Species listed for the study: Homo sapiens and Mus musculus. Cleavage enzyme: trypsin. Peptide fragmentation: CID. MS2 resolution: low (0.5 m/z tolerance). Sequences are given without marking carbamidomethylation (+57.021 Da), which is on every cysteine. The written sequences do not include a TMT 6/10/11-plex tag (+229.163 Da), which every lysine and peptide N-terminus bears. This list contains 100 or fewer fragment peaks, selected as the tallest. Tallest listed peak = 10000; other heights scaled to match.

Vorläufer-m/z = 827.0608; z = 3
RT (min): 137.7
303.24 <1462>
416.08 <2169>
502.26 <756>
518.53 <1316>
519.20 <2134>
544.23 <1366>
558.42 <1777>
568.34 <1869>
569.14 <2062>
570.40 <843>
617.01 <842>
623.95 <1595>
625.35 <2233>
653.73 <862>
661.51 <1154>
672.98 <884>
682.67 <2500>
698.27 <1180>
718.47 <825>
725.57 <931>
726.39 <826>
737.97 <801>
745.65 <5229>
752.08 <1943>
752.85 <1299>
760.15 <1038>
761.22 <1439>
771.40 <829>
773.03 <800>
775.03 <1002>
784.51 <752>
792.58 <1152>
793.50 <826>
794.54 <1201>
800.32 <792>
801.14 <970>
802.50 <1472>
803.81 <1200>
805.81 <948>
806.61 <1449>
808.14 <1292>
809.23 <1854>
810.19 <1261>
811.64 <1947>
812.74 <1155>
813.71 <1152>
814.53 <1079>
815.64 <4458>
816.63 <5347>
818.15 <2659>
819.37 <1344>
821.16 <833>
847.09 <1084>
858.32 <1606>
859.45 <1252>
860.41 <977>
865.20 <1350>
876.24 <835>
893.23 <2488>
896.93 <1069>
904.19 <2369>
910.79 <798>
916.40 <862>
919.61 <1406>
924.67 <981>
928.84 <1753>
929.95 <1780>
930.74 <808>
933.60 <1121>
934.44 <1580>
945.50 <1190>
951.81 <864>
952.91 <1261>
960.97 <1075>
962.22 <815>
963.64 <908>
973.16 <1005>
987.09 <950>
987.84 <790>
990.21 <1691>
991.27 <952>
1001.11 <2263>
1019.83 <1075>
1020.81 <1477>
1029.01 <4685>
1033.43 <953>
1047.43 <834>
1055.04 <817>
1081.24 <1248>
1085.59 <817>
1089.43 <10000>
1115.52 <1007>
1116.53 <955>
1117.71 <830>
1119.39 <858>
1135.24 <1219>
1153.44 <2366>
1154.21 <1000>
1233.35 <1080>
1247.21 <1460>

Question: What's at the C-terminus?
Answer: R = arginine.

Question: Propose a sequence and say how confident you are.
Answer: CLEILEQMNEDDSEQLQR
Assignment confidence: secure

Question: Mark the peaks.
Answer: 1089.43 b16²⁺ | 745.65 b10²⁺ | 682.67 y11²⁺ | 416.08 y3 | 990.21 y8 | 858.32 b5 | 544.23 y4 | 1233.35 y10 | 760.15 y6 | 1115.52 b7 | 991.27 y8 13C | 1119.39 y9 | 821.16 p-H2O³⁺

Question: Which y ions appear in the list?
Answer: y3, y4, y6, y8, y9, y10 and y11.

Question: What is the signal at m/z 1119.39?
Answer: Peak at m/z 1119.39, assigned y9: the last 9 residues (EDDSEQLQR), charge 1+.

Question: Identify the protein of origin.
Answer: Beclin-1 (Becn1, O88597, Mus musculus), residues 163 to 180.

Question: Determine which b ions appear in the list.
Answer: b5, b7, b10 and b16.